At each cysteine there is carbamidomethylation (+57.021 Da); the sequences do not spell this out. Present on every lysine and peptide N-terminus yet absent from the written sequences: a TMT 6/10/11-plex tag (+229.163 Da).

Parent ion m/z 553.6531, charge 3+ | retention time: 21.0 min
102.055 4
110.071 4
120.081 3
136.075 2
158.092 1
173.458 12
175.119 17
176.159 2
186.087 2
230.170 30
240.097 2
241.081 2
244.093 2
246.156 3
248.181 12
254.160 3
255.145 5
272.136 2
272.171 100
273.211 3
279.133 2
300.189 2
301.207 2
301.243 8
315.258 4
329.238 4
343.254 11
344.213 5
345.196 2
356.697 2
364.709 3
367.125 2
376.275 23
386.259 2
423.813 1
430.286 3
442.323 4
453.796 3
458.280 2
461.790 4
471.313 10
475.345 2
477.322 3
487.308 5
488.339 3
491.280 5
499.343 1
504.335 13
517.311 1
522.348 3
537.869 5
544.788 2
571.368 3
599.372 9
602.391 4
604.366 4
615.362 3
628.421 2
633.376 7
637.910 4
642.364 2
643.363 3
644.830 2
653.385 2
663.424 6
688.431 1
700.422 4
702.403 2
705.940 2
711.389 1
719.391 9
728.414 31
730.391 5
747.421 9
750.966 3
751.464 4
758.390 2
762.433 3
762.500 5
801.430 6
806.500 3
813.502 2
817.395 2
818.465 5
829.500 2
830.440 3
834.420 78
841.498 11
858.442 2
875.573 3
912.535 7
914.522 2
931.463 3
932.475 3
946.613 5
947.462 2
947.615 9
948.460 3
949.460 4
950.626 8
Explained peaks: 376.28 is y1; 504.34 is y2; 633.38 is y3; 747.42 is y4; 343.25 is b1; 471.31 is b2; 599.37 is b3; 728.41 is b4; 841.50 is b5; 912.54 is b6; 487.31 is y2-17; 615.36 is y3-18; 730.39 is y4-17; 801.43 is y5-17; 914.52 is y6-17; 711.39 is b4-17; 315.26 is a1; 700.42 is a4; 813.50 is a5; 102.06 is Imm-E; 230.17 is tag ion
Leading candidate: LQQELANEQK
Confidence: 99%
Elemental formula: C66[13C]8H125N17[15N]2O23; Theoretical neutral mass: 1657.9405 Da; Precursor mass error: -1.8 ppm; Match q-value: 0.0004; Neutral mass: 1657.937 Da

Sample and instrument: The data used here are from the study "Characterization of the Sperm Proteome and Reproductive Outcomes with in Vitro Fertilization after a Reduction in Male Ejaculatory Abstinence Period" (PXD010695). Taxonomy: Homo sapiens. For digestion, trypsin was used. The instrument in this experiment was Orbitrap Fusion; ions were fragmented by HCD.